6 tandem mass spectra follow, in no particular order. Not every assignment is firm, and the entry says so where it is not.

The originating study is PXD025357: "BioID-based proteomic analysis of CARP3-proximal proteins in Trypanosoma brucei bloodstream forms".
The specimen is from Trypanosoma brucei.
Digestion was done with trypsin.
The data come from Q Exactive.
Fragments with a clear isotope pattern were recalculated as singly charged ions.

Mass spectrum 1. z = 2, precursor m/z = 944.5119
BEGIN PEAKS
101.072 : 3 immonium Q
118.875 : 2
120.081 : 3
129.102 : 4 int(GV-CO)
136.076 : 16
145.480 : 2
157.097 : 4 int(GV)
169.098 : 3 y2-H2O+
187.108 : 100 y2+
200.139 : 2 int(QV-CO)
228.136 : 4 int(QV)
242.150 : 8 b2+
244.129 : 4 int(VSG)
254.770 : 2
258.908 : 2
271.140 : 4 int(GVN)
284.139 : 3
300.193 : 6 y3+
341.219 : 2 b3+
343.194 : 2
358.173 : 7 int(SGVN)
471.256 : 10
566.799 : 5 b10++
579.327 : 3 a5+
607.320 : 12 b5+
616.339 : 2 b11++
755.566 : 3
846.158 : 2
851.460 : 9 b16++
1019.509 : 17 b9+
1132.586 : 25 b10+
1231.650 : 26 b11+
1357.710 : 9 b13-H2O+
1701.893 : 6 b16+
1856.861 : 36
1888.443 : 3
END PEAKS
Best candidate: IQVEHPVSELVSGVNLPA (fairly confident)
Formula: C84H138N22O27; Monoisotopic mass: 1887.0102 Da; Matched intensity: 76%; Taxon: Trypanosoma brucei; Termini: one end was not made by the enzyme; Order taken from the database: I1-Q2, E4-H5, P6-E9, S12-N15, P17-A18

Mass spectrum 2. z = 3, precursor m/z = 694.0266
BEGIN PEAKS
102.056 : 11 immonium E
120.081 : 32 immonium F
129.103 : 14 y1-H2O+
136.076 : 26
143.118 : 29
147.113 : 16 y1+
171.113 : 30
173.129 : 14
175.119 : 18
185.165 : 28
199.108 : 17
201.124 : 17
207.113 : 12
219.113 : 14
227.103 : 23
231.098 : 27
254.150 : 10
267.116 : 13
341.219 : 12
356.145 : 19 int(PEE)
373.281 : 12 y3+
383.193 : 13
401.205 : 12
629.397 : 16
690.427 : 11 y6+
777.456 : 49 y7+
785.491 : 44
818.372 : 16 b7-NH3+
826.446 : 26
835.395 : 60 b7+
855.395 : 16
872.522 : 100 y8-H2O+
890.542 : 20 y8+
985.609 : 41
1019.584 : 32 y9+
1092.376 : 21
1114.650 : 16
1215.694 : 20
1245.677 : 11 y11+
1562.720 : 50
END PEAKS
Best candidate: GETK[+57.0215]TFNPEEISSMVLLK (doubtful)

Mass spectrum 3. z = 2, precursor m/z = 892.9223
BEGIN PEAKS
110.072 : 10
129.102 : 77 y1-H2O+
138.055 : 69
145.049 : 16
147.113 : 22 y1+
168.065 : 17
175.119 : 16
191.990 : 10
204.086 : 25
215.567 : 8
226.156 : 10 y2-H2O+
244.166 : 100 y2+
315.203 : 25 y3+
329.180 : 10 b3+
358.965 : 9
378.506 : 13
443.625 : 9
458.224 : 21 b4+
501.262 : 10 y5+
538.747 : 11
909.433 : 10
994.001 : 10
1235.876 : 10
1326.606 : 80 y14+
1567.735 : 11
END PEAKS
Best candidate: KAEEPAEGEAAAEGEAPK selected as M+1 (fairly confident)
Formula: C74H118N20O31; Monoisotopic mass: 1782.8272 Da; Matched intensity: 58%; Taxon: Trypanosoma brucei; Order taken from the database: K1-E3, P5-E13, G14-E15

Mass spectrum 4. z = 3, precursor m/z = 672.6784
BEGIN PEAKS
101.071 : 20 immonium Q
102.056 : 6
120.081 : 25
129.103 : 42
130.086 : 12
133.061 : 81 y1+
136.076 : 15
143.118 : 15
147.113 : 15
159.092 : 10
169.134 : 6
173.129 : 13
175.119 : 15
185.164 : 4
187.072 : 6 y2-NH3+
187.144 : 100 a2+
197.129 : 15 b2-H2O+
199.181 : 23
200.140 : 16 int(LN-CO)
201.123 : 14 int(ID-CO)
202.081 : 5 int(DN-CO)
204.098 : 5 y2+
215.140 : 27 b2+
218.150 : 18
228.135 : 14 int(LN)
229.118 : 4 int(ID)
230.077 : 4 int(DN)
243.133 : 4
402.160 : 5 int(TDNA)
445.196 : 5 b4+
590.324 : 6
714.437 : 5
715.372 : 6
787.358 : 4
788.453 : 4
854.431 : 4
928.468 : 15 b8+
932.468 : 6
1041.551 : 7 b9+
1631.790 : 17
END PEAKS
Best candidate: TIDDLKNQILNLTTDNAN (fairly confident)
Formula: C84H142N24O33; Monoisotopic mass: 2015.0171 Da; Matched intensity: 56%; Taxon: Homo sapiens; Termini: one end was not made by the enzyme; Order taken from the database: T1-I2, L5-Q8, L10-N16

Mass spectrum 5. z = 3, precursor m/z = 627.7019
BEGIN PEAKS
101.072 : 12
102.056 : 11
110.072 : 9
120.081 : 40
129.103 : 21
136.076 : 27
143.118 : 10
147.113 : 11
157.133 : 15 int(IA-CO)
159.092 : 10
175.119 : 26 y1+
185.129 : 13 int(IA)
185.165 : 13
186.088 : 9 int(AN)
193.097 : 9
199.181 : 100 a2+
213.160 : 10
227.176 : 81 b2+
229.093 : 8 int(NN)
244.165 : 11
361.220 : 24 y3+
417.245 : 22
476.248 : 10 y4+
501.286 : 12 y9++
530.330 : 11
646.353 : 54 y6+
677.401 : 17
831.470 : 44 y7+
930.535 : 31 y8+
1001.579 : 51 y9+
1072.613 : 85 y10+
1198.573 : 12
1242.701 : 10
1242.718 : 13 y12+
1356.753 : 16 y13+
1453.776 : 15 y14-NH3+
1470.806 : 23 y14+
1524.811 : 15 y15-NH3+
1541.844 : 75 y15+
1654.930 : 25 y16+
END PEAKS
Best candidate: LLIANNGLAAVK[+57.0215]GIDSVR (leaning)

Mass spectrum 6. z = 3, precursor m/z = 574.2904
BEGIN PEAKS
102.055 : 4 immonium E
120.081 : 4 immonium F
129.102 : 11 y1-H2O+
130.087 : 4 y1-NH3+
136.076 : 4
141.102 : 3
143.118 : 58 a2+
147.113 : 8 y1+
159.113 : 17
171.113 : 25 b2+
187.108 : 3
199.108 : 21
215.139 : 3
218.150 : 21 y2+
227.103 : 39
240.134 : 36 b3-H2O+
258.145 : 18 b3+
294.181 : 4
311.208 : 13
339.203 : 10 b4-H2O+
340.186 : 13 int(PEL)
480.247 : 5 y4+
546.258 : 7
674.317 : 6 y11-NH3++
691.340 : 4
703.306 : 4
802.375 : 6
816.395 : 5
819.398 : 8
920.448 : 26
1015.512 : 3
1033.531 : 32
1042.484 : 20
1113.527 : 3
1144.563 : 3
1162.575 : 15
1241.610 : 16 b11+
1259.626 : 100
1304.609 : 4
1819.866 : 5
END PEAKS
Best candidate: GLSVPELTQQM[+57.0215]FDAK (doubtful)